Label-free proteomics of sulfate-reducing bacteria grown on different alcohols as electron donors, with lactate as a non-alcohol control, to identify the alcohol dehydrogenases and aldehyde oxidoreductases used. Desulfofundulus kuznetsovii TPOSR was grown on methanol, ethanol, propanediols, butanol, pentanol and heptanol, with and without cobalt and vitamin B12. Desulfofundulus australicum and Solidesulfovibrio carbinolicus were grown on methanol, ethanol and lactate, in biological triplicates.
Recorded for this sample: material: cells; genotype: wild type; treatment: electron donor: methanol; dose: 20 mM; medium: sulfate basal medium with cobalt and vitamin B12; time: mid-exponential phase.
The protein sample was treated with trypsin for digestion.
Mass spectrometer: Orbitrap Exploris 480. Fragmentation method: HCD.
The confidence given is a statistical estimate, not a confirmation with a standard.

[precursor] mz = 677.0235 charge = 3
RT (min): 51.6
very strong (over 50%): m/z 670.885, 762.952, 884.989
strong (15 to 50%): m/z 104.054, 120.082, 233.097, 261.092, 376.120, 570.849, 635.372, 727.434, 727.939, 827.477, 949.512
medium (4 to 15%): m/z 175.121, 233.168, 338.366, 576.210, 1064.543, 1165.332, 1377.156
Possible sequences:
#1 MEDEALAEGIEAAAALLRR (99%)
Theoretical neutral mass: 2028.0310 Da; Mass error: +8.7 ppm; Backbone bonds with an ion: 9 of 18; Protein match: protein acetyllysine N-acetyltransferase (C3Y92_14130, A0A4P6HM57); Location: 1-19; Precursor neutral mass: 2028.049 Da; Residues whose order the peaks leave open: G9-R18
Marked peaks: 104.05 = M immonium, 175.12 = y1, 233.10 = a2, 261.09 = b2, 376.12 = b3, 570.85 = y11^2+, 635.37 = y12^2+, 670.89 = y13^2+, 727.43 = y14^2+, 727.94 = y14^2+ iso1, 762.95 = y15^2+, 827.48 = y16^2+, 884.99 = y17^2+, 949.51 = y18^2+